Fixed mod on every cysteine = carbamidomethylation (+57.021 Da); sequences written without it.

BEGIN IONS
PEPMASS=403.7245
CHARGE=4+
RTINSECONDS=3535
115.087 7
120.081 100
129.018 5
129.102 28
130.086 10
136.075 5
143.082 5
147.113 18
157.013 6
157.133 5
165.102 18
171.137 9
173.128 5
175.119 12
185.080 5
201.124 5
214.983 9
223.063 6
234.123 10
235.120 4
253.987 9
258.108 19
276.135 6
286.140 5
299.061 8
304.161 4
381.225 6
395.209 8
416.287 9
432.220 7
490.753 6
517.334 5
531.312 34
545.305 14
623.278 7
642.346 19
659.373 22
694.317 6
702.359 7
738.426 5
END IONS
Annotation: y1 = 175.119 | y2 = 304.161 | b7 = 738.426 | a2 = 157.133
Best candidate: ALAEKQPELQISER (confidence 0.60)
Precursor neutral mass: 1610.869 Da

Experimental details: Organisms in this study: Homo sapiens and Mus musculus. The digesting enzyme was trypsin. Instrument of acquisition: Q Exactive.